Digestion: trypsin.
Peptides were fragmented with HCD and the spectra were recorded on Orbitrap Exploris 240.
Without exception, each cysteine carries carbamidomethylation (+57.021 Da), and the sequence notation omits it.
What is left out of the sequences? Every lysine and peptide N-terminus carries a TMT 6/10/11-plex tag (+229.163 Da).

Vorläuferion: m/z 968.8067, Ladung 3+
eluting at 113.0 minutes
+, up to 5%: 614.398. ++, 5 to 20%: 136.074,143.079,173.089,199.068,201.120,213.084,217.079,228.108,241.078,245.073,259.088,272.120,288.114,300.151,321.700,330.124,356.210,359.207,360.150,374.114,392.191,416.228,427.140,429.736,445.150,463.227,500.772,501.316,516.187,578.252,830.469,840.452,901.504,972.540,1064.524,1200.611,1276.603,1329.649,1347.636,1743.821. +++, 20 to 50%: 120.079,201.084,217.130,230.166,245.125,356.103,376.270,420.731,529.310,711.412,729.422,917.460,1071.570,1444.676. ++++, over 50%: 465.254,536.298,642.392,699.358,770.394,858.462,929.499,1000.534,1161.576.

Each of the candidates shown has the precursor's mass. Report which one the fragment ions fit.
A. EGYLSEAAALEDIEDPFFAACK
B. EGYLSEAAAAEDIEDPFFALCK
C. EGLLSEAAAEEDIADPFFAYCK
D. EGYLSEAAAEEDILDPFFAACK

Option C.

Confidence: 99%
Annotated peaks: 120.079: imm. F; 136.074: imm. Y; 143.079: internal AA; 173.089: internal EA-28; 199.068: internal SE-18; 201.084: internal EA; 201.120: internal LS; 213.084: internal DP; 217.079: internal SE; 217.130: internal PF-28; 230.166: whole tag; 241.078: internal EE-18; 245.073: internal ED; 245.125: internal PF; 259.088: internal EE; 272.120: internal EAA; 288.114: internal SEA; 300.151: internal DIA; 330.124: internal AEE; 356.103: internal EED-18; 359.207: b1; 360.150: internal DPF; 374.114: internal EED; 376.270: y1; 392.191: internal PFF; 416.228: b2; 445.150: internal AEED; 463.227: internal PFFA; 501.316: a3; 529.310: b3; 536.298: y2; 614.398: a4; 642.392: b4; 699.358: y3; 711.412: b5-18; 729.422: b5; 770.394: y4; 830.469: a6; 840.452: b6-18; 858.462: b6; 901.504: a7; 917.460: y5; 929.499: b7; 972.540: a8; 1000.534: b8; 1064.524: y6; 1071.570: b9; 1161.576: y7; 1200.611: b10; 1276.603: y8; 1329.649: b11; 1347.636: y9; 1444.676: b12; 1743.821: b15